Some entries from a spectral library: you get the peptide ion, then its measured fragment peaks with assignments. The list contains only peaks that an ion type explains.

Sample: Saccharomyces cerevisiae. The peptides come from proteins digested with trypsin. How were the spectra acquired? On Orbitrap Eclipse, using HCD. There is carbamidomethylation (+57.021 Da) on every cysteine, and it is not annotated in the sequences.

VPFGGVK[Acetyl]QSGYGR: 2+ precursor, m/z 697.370
- 647.833=100 (y(12)++)
- 1050.536=88 (y(10))
- 1197.605=71 (y(11))
- 837.424=40 (y(7))
- 217.135=26 (int PF-CO)
- 667.319=23 (y(6))
- 993.515=23 (y(9))
- 539.260=19 (y(5))
- 197.129=18 (b(2))
- 169.134=17 (a(2))
- 245.129=13 (int PF)
- 1294.660=11 (y(12))
- 599.307=11 (y(11)++)
- 458.242=10 (b(5))
- 936.493=9 (y(8))
- 452.227=8 (y(4))
- 302.152=7 (int PFG)
- 430.247=7 (a(5))
- 359.173=7 (int PFGG)
- 628.348=5 (int PFGGVK[Acetyl])
- 639.325=5 (y(12)-NH3++)
- 401.220=4 (b(4))
- 344.198=4 (b(3))
- 232.142=4 (y(2))
- 529.316=4 (a(6))
- 638.828=4 (y(12)-H2O++)
- 525.773=3 (y(10)++)
- 419.216=3 (y(7)++)
- 650.293=3 (y(6)-NH3)
- 557.310=3 (b(6))
- 820.401=3 (y(7)-NH3)
- 175.120=3 (y(1))
- 126.092=3 (immonium K(ac)-NH3)
- 688.861=3 (p-NH3++)
- 262.120=2 (int FGG)
- 395.206=2 (y(3))
Confidence: very strong, 99%

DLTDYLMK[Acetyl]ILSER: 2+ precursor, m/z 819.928
- 918.509=100 (y(7))
- 1031.594=73 (y(8))
- 201.124=56 (a(2))
- 787.469=52 (y(6))
- 391.195=47 (y(3))
- 1309.685=36 (y(10))
- 617.364=36 (y(5))
- 1194.656=35 (y(9))
- 504.279=35 (y(4))
- 229.119=28 (b(2))
- 1410.735=22 (y(11))
- 445.194=15 (b(4))
- 608.258=14 (b(5))
- 175.120=12 (y(1))
- 380.147=11 (int TDY)
- 427.184=9 (b(4)-H2O)
- 330.167=9 (b(3))
- 136.076=9 (immonium Y)
- 721.342=9 (b(6))
- 580.263=8 (a(5))
- 304.163=7 (y(2))
- 217.083=7 (int TD)
- 415.239=7 (int LMK[Acetyl])
- 312.157=7 (b(3)-H2O)
- 590.248=6 (b(5)-H2O)
- 493.231=5 (int LTDY)
- 1022.488=5 (b(8))
- 703.331=5 (b(6)-H2O)
- 302.155=4 (int MK[Acetyl])
- 279.099=4 (int DY)
- 852.383=4 (b(7))
- 392.183=3 (int DYL)
- 1004.478=3 (b(8)-H2O)
Confidence: very strong, 99%

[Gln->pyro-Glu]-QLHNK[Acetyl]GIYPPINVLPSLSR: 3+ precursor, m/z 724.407
- 979.500=100 (b(8))
- 559.321=89 (y(5))
- 596.857=83 (y(11)++)
- 816.437=76 (b(7))
- 885.516=55 (y(8))
- 672.405=41 (y(6))
- 703.353=40 (b(6))
- 1095.652=39 (y(10))
- 422.241=27 (int PPIN)
- 646.332=24 (b(5))
- 788.442=19 (a(7))
- 521.309=16 (int PPINV)
- 1192.704=14 (y(11))
- 771.474=14 (y(7))
- 951.504=14 (a(8))
- 538.781=13 (b(9)++)
- 998.600=12 (y(9))
- 308.198=10 (int PPI)
- 490.255=10 (b(8)++)
- 175.120=9 (y(1))
- 325.188=8 (int PIN)
- 476.225=7 (b(4))
- 588.345=7 (y(11)-NH3++)
- 542.293=6 (y(5)-NH3)
Confidence: very strong, 99%